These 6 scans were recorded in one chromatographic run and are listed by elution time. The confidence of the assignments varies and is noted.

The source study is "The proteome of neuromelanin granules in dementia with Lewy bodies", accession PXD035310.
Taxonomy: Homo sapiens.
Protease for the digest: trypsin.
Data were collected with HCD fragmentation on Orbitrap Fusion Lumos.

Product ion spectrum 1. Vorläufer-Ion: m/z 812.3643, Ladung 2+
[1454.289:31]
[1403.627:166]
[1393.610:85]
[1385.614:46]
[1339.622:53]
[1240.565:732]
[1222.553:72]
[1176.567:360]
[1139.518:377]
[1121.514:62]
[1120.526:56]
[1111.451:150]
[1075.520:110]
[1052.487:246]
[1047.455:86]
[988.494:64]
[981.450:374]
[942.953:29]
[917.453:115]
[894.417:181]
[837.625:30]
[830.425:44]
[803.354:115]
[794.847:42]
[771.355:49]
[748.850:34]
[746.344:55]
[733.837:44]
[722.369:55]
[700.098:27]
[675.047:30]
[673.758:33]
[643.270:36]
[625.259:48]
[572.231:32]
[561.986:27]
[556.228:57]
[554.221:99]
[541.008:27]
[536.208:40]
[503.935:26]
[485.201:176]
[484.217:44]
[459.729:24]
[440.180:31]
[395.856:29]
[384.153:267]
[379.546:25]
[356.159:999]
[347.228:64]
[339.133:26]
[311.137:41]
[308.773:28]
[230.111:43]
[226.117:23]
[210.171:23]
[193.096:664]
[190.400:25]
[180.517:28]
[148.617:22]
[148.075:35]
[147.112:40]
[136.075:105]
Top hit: [Carbamidomethyl]-YYTSASGDEM[Oxidation]VSLK [medium, 80%]
Precursor neutral mass: 1622.714 Da
Fragment annotation:
a2+ 356.16
y12+ 1240.57
a1+ 193.10
y11+ 1139.52
y9+ 981.45
y12-CH4SO+ 1176.57
b2+ 384.15
y10+ 1052.49
y8+ 894.42
b3+ 485.20
y13+ 1403.63
y9-CH4SO+ 917.45
precursor-H2O++ 803.35
y11-CH4SO+ 1075.52
immonium Y 136.08
b4-H2O+ 554.22
y12-H2O+ 1222.55
y3+ 347.23
y10-CH4SO+ 988.49
y11-H2O+ 1121.51
y6+ 722.37
y13-CH4SO+ 1339.62
b5-H2O+ 625.26
y13-H2O+ 1385.61
y8-CH4SO+ 830.43
y1+ 147.11
b5+ 643.27
b4+ 572.23

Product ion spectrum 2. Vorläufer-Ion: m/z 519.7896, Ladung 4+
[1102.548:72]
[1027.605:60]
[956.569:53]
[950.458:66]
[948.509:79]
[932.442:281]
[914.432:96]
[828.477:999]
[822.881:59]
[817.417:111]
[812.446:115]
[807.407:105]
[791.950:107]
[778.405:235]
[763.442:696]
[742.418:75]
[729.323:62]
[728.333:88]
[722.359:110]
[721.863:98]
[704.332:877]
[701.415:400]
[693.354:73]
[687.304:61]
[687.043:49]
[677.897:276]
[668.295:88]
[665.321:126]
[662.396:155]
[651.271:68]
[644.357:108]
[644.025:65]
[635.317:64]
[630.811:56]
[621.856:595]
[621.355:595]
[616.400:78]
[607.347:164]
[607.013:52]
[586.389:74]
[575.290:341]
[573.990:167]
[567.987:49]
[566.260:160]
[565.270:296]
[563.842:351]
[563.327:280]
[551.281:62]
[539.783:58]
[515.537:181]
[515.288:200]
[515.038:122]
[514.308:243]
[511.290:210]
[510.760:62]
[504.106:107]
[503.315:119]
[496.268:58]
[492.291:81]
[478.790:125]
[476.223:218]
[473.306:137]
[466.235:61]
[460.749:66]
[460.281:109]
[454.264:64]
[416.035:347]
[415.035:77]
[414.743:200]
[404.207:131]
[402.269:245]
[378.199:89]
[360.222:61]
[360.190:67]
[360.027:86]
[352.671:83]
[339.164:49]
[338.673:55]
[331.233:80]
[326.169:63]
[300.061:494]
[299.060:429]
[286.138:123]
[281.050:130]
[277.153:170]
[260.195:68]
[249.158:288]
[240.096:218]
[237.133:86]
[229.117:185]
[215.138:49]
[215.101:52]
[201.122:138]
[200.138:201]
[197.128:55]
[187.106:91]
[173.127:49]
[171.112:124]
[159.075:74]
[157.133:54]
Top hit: Q[Deamidated]QVHVELDVAKPDLTAALK [fairly high, 95%]
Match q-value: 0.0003
Precursor neutral mass: 2075.129 Da
Order taken from the database: Q1-Q2, P12-D13, L18-K19
Fragment annotation:
y8+ 828.48
b6-H2O+ 704.33
y12++ 621.36
y12++ 13C 621.86
y11++ 563.84
b5-H2O+ 575.29
b8-H2O+ 932.44
y13++ 677.90
y4+ 402.27
y10++ 514.31
b14-H2O++ 778.41
b2-H2O+ 240.10
b4-H2O+ 476.22
internal AK 200.14
y8++ 414.74
precursor-H2O++++ 515.29
internal VE 229.12
precursor-H2O++++ 13C 515.54
y16+++ 573.99
internal VE-CO 201.12
y9++ 478.79
internal VA 171.11
internal DVA 286.14
y5+ 503.32
b7-H2O+ 817.42
b13-NH3++ 722.36
y15++ 791.95
b13-H2O++ 721.86
internal DV-CO 187.11
internal VH 237.13
b6-H2O++ 352.67
y3+ 331.23
y6+ 616.40
y14++ 742.42
b10-H2O+ 1102.55
y2+ 260.20
b8+ 950.46
internal KPDL 454.26
internal PDL 326.17
y10+ 1027.61
internal LT-H2O 197.13
y9+ 956.57
internal DV 215.10
y17+++ 607.01
internal LT 215.14
b3-H2O+ 339.16

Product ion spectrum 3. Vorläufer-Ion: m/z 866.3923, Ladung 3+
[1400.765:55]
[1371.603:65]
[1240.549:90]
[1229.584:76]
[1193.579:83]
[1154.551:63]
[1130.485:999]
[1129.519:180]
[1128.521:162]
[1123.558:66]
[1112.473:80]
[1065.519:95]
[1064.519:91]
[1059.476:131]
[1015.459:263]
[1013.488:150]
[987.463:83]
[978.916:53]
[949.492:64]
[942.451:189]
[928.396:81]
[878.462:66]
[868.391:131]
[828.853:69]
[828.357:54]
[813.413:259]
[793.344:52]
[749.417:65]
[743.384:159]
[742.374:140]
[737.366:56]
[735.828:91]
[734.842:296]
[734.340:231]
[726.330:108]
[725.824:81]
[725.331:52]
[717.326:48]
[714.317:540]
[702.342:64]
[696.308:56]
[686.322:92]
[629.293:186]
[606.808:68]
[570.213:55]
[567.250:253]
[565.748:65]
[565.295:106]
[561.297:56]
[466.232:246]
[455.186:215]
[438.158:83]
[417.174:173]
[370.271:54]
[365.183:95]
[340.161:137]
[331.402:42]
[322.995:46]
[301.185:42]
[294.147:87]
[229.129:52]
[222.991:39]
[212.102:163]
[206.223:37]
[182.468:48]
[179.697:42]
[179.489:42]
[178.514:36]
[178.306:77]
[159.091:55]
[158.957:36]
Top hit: [Carbamidomethyl]-GSIHDFPGFDPNQDAEALYTAM[Oxidation]K [low, 45%] / GSIH[Carbamidomethyl]DFPGFDPNQDAEALYTAM[Oxidation]K [very low, 20%] / GSIHD[Carbamidomethyl]FPGFDPNQDAEALYTAM[Oxidation]K [very low, 5%]
Precursor neutral mass: 2596.155 Da
Fragment annotation (first sequence):
b10+ 1130.49
b6+ 714.32
y13++ 13C 734.84
b9+ 1015.46
y7+ 813.41
b5+ 567.25
y4+ 466.23
y13++ 734.34
internal DPNQ 455.19
y8+ 942.45
y5+ 629.29
y10+ 13C 1129.52
internal DFPG 417.17
internal PN 212.10
y10+ 1128.52
y9+ 1013.49
y6+ 742.37
internal PNQ 340.16
b8+ 868.39
y13-NH3++ 13C 726.33
y5-CH4SO+ 565.30
y10-CH4SO+ 13C 1065.52
y3+ 365.18
a6+ 686.32
y10-CH4SO+ 1064.52
y2+ 294.15
a9+ 987.46
y13-NH3++ 725.82
b17++ 928.40
b10-H2O+ 1112.47
b15++ 13C 828.85
y8-CH4SO+ 878.46
y7-CH4SO+ 749.42
b10++ 565.75
y9-CH4SO+ 949.49
y13-CH4SO++ 702.34
b6-H2O+ 696.31
b15++ 828.36
y13-H2O++ 725.33
y3-CH4SO+ 301.19

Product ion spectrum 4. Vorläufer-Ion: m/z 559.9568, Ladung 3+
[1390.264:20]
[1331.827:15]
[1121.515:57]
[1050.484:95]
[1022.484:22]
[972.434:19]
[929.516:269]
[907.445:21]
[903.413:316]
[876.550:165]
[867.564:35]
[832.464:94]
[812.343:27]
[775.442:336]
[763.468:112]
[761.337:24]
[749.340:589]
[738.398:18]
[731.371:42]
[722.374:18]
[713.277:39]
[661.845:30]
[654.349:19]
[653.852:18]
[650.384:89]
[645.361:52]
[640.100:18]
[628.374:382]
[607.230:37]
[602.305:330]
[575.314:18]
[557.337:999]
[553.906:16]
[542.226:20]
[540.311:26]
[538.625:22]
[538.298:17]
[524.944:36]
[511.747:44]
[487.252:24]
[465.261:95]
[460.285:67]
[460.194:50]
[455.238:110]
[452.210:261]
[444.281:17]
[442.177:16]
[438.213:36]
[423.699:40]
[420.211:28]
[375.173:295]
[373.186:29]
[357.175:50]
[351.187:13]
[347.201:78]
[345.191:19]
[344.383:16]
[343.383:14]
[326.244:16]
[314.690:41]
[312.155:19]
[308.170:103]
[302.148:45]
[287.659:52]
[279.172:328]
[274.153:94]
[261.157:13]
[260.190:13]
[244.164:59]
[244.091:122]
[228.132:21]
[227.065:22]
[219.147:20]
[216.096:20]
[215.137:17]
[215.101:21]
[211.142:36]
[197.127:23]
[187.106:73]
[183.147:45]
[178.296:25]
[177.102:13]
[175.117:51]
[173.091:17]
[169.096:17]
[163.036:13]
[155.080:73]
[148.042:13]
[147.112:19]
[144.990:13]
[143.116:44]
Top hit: [Carbamidomethyl]-LHFFM[Oxidation]PGFAPLTAR [low, 55%] / LH[Carbamidomethyl]FFM[Oxidation]PGFAPLTAR [very low, 20%]
Precursor neutral mass: 1676.849 Da
Fragment annotation (first sequence):
y5+ 557.34
b5+ 749.34
y6+ 628.37
y7+ 775.44
b4+ 602.31
y5++ 279.17
b7+ 903.41
b5++ 375.17
y9+ 929.52
b7++ 452.21
b3+ 455.24
b2+ 308.17
y9++ 465.26
b8+ 1050.48
y8+ 832.46
y3+ 347.20
internal PG 155.08
y4+ 460.29
b9+ 1121.52
y1+ 175.12
internal PGF 302.15
internal PL-CO 183.15
a1+ 143.12
y6++ 314.69
b6++ 423.70
internal PL 211.14
internal PGFA 373.19
y5-NH3+ 540.31
internal LT-H2O 197.13
a8+ 1022.48
precursor-CH4SO+++ 538.63
internal AP 169.10
internal LT 215.14
internal TA 173.09
internal FFM[Oxidation] 442.18

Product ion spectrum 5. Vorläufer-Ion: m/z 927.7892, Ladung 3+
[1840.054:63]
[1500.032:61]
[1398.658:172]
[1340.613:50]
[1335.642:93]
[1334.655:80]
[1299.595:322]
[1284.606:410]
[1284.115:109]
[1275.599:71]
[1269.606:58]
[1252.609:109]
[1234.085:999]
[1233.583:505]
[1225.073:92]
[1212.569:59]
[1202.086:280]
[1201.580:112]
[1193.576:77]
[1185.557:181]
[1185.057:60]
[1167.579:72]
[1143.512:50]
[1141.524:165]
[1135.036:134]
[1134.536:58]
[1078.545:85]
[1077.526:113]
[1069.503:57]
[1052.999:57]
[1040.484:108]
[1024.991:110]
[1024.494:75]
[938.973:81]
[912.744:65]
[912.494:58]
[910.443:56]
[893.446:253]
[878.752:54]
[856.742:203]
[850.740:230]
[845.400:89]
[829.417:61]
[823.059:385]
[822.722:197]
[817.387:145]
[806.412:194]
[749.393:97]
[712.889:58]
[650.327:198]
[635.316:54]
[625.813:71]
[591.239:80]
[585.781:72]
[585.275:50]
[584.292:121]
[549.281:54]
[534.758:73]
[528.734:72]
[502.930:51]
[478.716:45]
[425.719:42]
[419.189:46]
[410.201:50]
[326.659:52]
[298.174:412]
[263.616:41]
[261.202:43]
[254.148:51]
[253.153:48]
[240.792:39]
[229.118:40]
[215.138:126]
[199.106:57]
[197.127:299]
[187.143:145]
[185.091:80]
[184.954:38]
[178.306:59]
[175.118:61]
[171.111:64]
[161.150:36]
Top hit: LTTPTYGDLNH[Carbamidomethyl]LVSATM[Oxidation]SGVTTC[Carbamidomethyl]LR [medium, 70%]
Precursor neutral mass: 2780.346 Da
Fragment annotation:
y22++ 13C 1234.09
y22++ 1233.58
b3-H2O+ 298.17
y22+++ 13C 823.06
y12+ 1299.60
b2-H2O+ 197.13
y22-CH4SO++ 13C 1202.09
y8+ 893.45
y5+ 650.33
y22+++ 822.72
y7+ 806.41
y13+ 1398.66
y10+ 1141.52
a2+ 187.14
y20++ 13C 1135.04
b2+ 215.14
y10-CH4SO+ 1077.53
y22-CH4SO++ 1201.58
y18++ 13C 1024.99
b11-H2O+ 1252.61
y23++ 1284.12
y9+ 1040.48
y6+ 749.39
y22-NH3++ 1225.07
y24++ 1334.66
y18++ 1024.49
b22++ 1167.58
y23-NH3++ 1275.60
y1+ 175.12
y21++ 1185.06
y11+ 1212.57
y20++ 1134.54
y19++ 1053.00
y16++ 910.44
y4+ 549.28
internal PTYG 419.19

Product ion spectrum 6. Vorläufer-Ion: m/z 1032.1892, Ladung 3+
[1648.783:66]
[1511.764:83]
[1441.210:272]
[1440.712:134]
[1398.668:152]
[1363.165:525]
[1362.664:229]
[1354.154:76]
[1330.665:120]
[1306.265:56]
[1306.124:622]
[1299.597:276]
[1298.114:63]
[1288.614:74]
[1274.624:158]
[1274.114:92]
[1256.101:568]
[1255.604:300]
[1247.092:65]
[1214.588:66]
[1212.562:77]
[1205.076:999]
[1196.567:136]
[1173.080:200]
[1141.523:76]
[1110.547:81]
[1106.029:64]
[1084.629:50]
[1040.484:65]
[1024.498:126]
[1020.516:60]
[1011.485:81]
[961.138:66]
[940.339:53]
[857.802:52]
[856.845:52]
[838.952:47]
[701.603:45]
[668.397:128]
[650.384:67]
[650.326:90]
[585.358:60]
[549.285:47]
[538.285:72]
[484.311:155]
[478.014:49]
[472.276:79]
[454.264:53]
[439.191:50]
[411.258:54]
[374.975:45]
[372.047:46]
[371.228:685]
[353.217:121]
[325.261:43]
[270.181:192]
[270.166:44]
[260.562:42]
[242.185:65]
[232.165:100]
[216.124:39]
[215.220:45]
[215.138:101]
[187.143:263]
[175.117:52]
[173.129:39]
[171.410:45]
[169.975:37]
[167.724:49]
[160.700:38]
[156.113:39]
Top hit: TLK[Formyl]LTTPTYGDLNHLVSATM[Oxidation]SGVTTC[Carbamidomethyl]LR [fairly high, 90%]
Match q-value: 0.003
Precursor neutral mass: 3093.546 Da
Order taken from the database: T1-L2, P7-T8, G10-H14, M20-V23, T25-L27
Fragment annotation:
y22++ 1205.08
b3+ 371.23
y24++ 1306.12
y23++ 13C 1256.10
y25++ 13C 1363.17
y23++ 1255.60
y12+ 1299.60
y26++ 13C 1441.21
a2+ 187.14
y25++ 1362.66
y22-CH4SO++ 1173.08
internal LK[Formyl] 270.18
b4+ 484.31
y13+ 1398.67
y22-NH3++ 1196.57
y26++ 1440.71
b6-H2O+ 668.40
y19++ 1024.50
b3-H2O+ 353.22
y25-CH4SO++ 1330.67
b2+ 215.14
y5+ 650.33
y14+ 1511.76
internal K[Formyl]LTT 472.28
y11+ 1212.56
y10+ 1141.52
y25-NH3++ 1354.15
y23-NH3++ 1247.09
internal LK[Formyl]-CO 242.19
y9+ 1040.48
y20++ 1106.03
b5+ 585.36
y1+ 175.12
y4+ 549.29